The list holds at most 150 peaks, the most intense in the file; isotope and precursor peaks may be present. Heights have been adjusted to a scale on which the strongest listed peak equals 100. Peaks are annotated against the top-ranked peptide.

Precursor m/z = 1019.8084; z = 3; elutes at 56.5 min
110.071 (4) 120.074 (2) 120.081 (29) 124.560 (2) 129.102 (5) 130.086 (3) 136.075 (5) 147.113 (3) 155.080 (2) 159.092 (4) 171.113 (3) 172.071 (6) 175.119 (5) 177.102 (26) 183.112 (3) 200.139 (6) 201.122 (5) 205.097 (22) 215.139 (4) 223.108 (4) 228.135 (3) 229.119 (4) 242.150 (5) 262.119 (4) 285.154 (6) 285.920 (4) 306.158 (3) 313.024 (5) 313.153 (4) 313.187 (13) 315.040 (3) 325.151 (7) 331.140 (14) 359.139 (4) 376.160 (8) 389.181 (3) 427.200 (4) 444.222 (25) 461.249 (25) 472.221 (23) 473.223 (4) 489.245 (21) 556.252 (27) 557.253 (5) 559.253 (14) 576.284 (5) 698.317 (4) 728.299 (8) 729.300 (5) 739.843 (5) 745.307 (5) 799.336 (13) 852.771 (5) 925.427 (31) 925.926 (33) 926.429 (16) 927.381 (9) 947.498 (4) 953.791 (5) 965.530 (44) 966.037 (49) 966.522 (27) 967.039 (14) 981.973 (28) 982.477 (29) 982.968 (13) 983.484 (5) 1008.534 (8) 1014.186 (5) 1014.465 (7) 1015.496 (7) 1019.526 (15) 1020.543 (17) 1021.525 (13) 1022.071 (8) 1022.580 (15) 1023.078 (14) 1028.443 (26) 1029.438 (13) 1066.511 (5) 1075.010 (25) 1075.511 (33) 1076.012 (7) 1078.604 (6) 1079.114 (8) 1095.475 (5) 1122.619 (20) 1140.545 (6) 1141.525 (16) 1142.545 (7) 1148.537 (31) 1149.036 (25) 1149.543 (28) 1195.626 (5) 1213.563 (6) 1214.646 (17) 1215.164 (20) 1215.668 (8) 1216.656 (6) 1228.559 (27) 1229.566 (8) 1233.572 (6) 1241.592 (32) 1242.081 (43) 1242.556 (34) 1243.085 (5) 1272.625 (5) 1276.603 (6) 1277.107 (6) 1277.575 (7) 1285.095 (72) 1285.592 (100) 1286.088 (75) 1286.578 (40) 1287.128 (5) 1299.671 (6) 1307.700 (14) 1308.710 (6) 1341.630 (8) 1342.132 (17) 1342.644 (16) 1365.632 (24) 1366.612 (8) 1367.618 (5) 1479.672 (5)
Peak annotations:
m/z 175.119: y1
m/z 306.158: y2
m/z 556.252: y4
m/z 728.299: y6
m/z 799.336: y7
m/z 927.381: y8
m/z 1028.443: y9
m/z 1141.525: y10
m/z 1228.559: y11
m/z 1365.632: y12
m/z 739.843: y13 2+
m/z 925.427: y17 2+
m/z 981.973: y18 2+
m/z 1075.010: y19 2+
m/z 1148.537: y20 2+
m/z 1241.592: y22 2+
m/z 1285.095: y23 2+
m/z 1341.630: y24 2+
m/z 205.097: b2
m/z 262.119: b3
m/z 376.160: b4
m/z 489.245: b5
m/z 576.284: b6
m/z 1095.475: b10
m/z 1015.496: b19 2+
m/z 1066.511: y19-NH3 2+
m/z 359.139: b4-NH3
m/z 472.221: b5-NH3
m/z 559.253: b6-NH3
m/z 745.307: b8-NH3
m/z 1242.556: b24-H2O 2+
m/z 177.102: a2
m/z 461.249: a5
m/z 171.113: int(LG)
m/z 172.071: int(GN)
m/z 183.112: int(IS-H2O)
m/z 200.139: int(NI-CO)
m/z 201.122: int(IS)
m/z 215.139: int(LT)
m/z 228.135: int(NI)
m/z 285.154: int(GNI)
m/z 110.071: imm. H
m/z 120.081: imm. F
m/z 136.075: imm. Y
m/z 159.092: imm. W
m/z 473.223: b5-NH3 isotope
m/z 557.253: y4 isotope
m/z 729.300: y6 isotope
m/z 925.926: y17 2+ isotope
m/z 926.429: y17 2+ 2nd isotope
m/z 982.477: y18 2+ isotope
m/z 1029.438: y9 isotope
m/z 1075.511: y19 2+ isotope
m/z 1076.012: y19 2+ 2nd isotope
m/z 1149.036: y20 2+ isotope
m/z 1149.543: y20 2+ 2nd isotope
m/z 1229.566: y11 isotope
m/z 1285.592: y23 2+ isotope
m/z 1286.088: y23 2+ 2nd isotope
m/z 1342.132: y24 2+ isotope
m/z 1342.644: y24 2+ 2nd isotope
ID: GFGNISGEFWLGNEALHSLTQAGDYSMR (confident, 99%)
PTMs: none; Calculated mass: 3056.4087 Da; Mass error: -1.7 ppm; Matched intensity: 62%; Bond coverage: 20 of 27; Protein: Tenascin-X (TNXB, P22105); Protein positions: 4092-4119; Taxon: Homo sapiens; Neutral mass: 3056.403 Da; Order not fixed by the main ion series: G1-F2, G7-E8, G12-A15, G23-D24, Y25-S26

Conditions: Species sampled: Homo sapiens. Method used for fragmentation: HCD.